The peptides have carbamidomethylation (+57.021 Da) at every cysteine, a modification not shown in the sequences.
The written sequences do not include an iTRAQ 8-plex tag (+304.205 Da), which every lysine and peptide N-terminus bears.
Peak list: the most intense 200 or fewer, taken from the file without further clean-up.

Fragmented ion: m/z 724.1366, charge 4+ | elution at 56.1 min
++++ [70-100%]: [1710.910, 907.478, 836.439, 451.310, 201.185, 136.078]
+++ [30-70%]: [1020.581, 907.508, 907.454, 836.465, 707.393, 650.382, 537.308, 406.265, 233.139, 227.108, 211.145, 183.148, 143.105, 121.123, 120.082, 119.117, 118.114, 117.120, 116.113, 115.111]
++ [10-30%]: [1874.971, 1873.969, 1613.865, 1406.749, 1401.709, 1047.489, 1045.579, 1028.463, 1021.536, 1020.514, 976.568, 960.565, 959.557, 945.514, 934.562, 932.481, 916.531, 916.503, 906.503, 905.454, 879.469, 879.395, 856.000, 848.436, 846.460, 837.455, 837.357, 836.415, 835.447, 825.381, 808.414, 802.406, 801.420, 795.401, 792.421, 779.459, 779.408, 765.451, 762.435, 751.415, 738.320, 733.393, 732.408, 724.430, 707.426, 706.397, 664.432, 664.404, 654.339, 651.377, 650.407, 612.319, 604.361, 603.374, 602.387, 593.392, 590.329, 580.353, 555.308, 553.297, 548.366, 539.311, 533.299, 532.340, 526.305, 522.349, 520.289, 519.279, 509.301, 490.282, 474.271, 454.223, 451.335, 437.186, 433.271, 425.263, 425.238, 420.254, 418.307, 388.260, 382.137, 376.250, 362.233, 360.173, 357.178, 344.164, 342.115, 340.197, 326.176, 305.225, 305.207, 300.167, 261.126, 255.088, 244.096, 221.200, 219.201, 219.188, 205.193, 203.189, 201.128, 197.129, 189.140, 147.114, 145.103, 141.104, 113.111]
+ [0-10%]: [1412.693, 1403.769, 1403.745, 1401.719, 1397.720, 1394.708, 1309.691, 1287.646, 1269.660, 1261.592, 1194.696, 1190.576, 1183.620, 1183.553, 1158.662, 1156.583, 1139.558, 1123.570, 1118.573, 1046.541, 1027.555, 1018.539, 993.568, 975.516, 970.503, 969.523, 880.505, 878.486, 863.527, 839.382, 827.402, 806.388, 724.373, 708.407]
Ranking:
* TMLGEALYPLVDQLEHDAAAK (99%)
Bonds covered: 16 of 20; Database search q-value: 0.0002; Neutral mass: 2892.517 Da
Annotated peaks:
| m/z | ion |
|---|---|
| 451.310 | y1 |
| 522.349 | y2 |
| 593.392 | y3 |
| 664.432 | y4 |
| 779.459 | y5 |
| 916.503 | y6 |
| 1401.719 | y10 |
| 1613.865 | y12 |
| 1710.910 | y13 |
| 1873.969 | y14 |
| 406.265 | b1 |
| 537.308 | b2 |
| 650.382 | b3 |
| 707.393 | b4 |
| 836.439 | b5 |
| 907.478 | b6 |
| 1020.581 | b7 |
| 1183.620 | b8 |
| 762.435 | y5-NH3 |
| 1027.555 | y7-H2O |
| 1269.660 | y9-NH3 |
| 519.279 | b2-H2O |
| 509.301 | a2 |
| 425.238 | int. PLVD |
| 553.297 | int. PLVDQ |
| 136.078 | imm Y |
| 305.207 | tag ion |
| 113.111 | reporter |
| 115.111 | reporter |
| 116.113 | reporter |
| 117.120 | reporter |
| 118.114 | reporter |
| 119.117 | reporter |
| 1874.971 | y14 iso1 |

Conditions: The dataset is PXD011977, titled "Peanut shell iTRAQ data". The specimen is from Arachis hypogaea. Sample details: run type: fraction series; material: shell; extract: high-pH reversed-phase peptide fraction; itraq channels: mixed treatment conditions. Cleaved with trypsin. Acquisition instrument: TripleTOF 5600.